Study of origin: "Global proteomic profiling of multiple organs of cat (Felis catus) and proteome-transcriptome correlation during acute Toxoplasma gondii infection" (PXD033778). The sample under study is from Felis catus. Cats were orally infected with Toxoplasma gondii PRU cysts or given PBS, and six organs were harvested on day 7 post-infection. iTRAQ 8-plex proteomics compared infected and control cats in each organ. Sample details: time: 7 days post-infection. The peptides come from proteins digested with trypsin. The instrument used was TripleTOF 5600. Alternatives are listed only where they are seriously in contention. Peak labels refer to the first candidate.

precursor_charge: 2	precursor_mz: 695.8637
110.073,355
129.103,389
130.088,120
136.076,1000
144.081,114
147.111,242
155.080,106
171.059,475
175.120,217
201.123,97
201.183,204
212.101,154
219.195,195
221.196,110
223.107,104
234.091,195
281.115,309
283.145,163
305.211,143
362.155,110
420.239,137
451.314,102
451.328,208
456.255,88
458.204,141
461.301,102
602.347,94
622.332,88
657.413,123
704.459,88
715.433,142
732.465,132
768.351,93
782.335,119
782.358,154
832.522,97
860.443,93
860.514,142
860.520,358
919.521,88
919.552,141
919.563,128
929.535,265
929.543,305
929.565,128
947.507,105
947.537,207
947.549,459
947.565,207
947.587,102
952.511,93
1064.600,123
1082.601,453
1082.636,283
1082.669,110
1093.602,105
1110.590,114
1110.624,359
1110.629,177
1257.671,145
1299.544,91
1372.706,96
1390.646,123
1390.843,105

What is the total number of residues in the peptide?
The peptide is 9 residues long.

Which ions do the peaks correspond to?
- y2, 281.12
- b4, 732.47
- b5, 860.52
- b6, 947.57
- b7, 1110.62
- b8, 1257.67
- b3-NH3, 602.35
- b4-NH3, 715.43
- b6-H2O, 929.54
- b7-NH3, 1093.60
- a6, 919.56
- Y immonium, 136.08
- cleaved tag, 305.21

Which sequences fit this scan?
[+304.2054]-RGTLQSYFD (prob. 95%)

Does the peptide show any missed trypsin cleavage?
Yes, 1: after R1.

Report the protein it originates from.
Glycine amidinotransferase (GATM, A0ABI8A4C5), residues 447 to 455.

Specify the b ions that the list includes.
b4, b5, b6, b7 and b8.